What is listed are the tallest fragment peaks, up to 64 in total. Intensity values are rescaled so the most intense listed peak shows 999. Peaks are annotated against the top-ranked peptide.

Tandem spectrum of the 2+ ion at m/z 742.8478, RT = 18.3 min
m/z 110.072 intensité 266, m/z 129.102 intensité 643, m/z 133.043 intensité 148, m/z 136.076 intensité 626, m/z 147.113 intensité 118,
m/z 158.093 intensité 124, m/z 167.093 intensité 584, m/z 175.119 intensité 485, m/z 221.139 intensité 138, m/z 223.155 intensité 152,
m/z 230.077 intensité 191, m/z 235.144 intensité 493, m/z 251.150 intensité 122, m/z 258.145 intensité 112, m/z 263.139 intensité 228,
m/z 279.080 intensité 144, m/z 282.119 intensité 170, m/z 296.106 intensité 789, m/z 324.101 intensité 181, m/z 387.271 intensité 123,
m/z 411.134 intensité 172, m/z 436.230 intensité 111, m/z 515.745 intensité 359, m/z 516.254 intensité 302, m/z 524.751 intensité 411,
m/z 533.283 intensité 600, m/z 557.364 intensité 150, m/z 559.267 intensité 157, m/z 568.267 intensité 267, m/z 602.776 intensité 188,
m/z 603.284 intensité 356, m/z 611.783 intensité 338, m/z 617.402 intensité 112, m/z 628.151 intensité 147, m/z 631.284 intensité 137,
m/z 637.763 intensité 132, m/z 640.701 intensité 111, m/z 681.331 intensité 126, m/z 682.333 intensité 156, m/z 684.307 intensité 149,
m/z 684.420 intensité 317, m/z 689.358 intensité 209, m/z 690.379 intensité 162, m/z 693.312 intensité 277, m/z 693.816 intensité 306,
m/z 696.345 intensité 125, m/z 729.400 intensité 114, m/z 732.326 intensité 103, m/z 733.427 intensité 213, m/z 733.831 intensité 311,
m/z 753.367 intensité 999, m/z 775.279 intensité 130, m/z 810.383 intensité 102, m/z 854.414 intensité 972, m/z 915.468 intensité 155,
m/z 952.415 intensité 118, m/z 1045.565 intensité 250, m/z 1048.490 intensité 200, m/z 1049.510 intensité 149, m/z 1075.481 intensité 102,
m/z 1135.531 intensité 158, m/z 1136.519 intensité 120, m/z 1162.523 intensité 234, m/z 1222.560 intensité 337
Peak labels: {"y1": 175.12, "y4": 436.23, "y5": 533.28, "y6": 696.35, "y7": 753.37, "y8": 854.41, "y9": 1048.49, "y9++": 524.75, "y10": 1135.53, "y10++": 568.27, "y11": 1222.56, "y11++": 611.78, "y12++": 693.31, "b2": 263.14, "b5": 631.28, "b6": 732.33, "b8": 952.42, "y1-NH3": 158.09, "y5-NH3": 516.25, "y9-H2O++": 515.75, "y10-H2O++": 559.27, "y11-H2O++": 602.78, "y12-H2O++": 684.31, "a2": 235.14, "a5": 603.28, "int. SH[+57.0215]": 282.12, "imm H": 110.07, "imm Y": 136.08, "y12++ isotope": 693.82}
Peptide matches:
  VYSSH[+57.0215]TGYPGGFR, 90%
PTMs: carbamidomethylation on H5 | Chemical formula: C67H93N19O20 | Theoretical neutral mass: 1483.6844 Da | Mass error: -2.3 ppm | Bond coverage: 10 of 12 | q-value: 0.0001 | From protein: Large ribosomal subunit protein uL13m (MRPL13, Q9BYD1) | Residues: 76-88 | Species: Homo sapiens | Neutral mass: 1483.681 Da

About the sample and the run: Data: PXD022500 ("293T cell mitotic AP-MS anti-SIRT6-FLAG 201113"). The sample was taken from Homo sapiens. The study asks how SIRT6 and the anaphase-promoting complex (APC/C) regulate each other during mitosis. HEK293T cells stably expressing FLAG-tagged SIRT6 or an empty vector were arrested in mitosis with paclitaxel, and anti-FLAG immunoprecipitates were analysed by affinity purification mass spectrometry to find SIRT6 interaction partners. Conditions of this sample: strain: HEK293T; material: cells; treatment: paclitaxel (mitotic arrest); time: mitosis; medium: DMEM with 10% fetal bovine serum; extract: anti-FLAG immunoprecipitation, in-gel digest. The proteins had been digested by trypsin. Acquisition: HCD on Q Exactive HF.